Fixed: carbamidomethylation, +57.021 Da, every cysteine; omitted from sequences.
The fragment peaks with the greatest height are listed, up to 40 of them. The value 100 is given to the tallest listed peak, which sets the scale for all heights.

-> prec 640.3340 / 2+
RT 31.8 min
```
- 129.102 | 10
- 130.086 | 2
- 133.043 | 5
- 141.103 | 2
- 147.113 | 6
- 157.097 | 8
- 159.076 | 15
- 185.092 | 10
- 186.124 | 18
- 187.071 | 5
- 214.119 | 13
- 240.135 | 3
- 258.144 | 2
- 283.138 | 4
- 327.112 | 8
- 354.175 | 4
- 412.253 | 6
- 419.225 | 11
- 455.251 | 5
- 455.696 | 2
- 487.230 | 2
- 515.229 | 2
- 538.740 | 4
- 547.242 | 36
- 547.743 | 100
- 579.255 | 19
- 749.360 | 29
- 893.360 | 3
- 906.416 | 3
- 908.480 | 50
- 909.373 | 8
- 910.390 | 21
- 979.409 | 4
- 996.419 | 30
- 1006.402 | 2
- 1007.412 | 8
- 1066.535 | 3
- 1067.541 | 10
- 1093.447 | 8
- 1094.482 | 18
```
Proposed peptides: {"NVSAPPTGGSPPAK": "90%"}
Mods: none
Elemental formula: C55H90N16O19
Monoisotopic mass: 1278.6568 Da
Precursor error: -2.6 ppm
Explained intensity: 24%
Observed mass: 1278.653 Da
Stretches of unproven order: N1-V2, S3-A4, P5-S10, P11-A13
Labelled peaks: 129.10 y1-H2O | 130.09 y1-NH3 | 147.11 y1 | 186.12 a2 | 214.12 b2 | 240.14 internal VSA-H2O | 258.14 internal VSA | 283.14 b3-H2O | 354.18 b4-H2O | 412.25 y4 | 908.48 y10 | 1066.54 y12
Likely co-fragmented peptide: DAPSCGICGSQK (2+, m/z 640.27): 187.07 b2 | 419.23 y4 | 579.26 y5 | 749.36 y7 | 996.42 y9

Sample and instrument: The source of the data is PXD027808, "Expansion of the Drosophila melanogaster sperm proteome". Origin (species): Drosophila melanogaster. The sample: strain: w1118; material: sperm from seminal vesicles; time: 7 days old; medium: cornmeal medium. The peptides come from proteins digested with trypsin. Note that the instrument was Q Exactive.